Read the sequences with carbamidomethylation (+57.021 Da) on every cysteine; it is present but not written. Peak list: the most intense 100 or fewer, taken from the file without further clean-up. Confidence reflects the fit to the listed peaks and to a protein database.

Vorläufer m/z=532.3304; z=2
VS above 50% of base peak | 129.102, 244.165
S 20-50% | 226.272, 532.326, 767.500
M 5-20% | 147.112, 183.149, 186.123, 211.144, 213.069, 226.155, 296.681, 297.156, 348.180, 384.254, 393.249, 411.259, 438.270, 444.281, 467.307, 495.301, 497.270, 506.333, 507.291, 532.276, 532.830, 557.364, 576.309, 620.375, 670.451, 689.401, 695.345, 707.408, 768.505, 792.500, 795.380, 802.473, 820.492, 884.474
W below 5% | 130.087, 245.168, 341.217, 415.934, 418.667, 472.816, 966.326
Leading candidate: (pyro)-EGKPLISLPK, 65%
Measured neutral mass: 1062.646 Da
Peak annotations:
129.10  y1-H2O
244.17  y2
767.50  y7
532.33  parent++
147.11  y1
532.83  parent++ M+1
226.16  y2-H2O
557.36  y5
768.51  y7 M+1
820.49  b8
186.12  internal GK
444.28  y4
384.25  y7++
620.38  b6
802.47  b8-H2O
211.14  internal PL
707.41  b7
689.40  b7-H2O
792.50  a8
183.15  internal PL-CO
507.29  b5
670.45  y6
297.16  b3
411.26  internal PLIS
130.09  y1-NH3
245.17  y2 M+1

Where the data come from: The study covers Synechocystis sp. PCC 6803 and Chlamydomonas reinhardtii. Experimental condition: extract: co-immunoprecipitation eluate, in-gel trypsin digest. Peptides were generated by digestion with trypsin. Tandem mass spectra were obtained by HCD.